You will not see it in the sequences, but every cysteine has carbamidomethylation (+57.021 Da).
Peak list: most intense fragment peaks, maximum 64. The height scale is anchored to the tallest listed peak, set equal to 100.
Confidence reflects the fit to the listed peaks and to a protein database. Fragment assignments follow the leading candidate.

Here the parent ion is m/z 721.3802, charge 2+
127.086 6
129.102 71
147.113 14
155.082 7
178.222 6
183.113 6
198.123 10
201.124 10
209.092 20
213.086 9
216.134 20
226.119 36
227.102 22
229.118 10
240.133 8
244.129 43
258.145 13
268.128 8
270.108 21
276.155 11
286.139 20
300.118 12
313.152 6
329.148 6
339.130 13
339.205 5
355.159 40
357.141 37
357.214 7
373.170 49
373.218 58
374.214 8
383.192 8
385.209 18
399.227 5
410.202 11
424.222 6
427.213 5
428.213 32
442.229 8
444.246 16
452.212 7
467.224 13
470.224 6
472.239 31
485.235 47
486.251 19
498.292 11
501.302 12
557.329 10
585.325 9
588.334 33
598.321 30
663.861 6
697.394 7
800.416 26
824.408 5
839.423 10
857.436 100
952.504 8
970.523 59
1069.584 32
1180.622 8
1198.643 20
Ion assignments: {"int GP-CO": 127.09, "y1-H2O": 129.10, "y1": 147.11, "int GP": 155.08, "int EV-CO": 201.12, "int PD": 213.09, "a2": 216.13, "b2-H2O": 226.12, "b2-NH3": 227.10, "int EV": 229.12, "b2": 244.13, "y2-H2O": 258.15, "int GPD": 270.11, "y2": 276.16, "int PDS": 300.12, "b3-H2O": 355.16, "int GPDS": 357.14, "int KEV": 357.21, "b3": 373.17, "int LGPD": 383.19, "int PDSK": 428.21, "int SKPE": 442.23, "a4": 444.25, "b4": 472.24, "y4": 501.30, "a5": 557.33, "b5": 585.33, "y5": 588.33, "y12(2+)": 663.86, "y7": 800.42, "y8-H2O": 839.42, "y8": 857.44, "y9-H2O": 952.50, "y9": 970.52, "y10": 1069.58, "y11-H2O": 1180.62, "y11": 1198.64}
Sequence: DKEVLGPDSKPEK
Chance of being right: 98%
Runners-up: nothing close
Modifications: none
Chemical formula: C62H104N16O23
Monoisotopic mass: 1440.7460 Da
Matched intensity: 70%
Bonds covered: 10 of 12
Order not fixed by the main ion series: P7-D8, K10-P11

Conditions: Sample conditions: run type: standard. The peptide ions were fragmented by HCD. Sample: chemically synthesised peptides.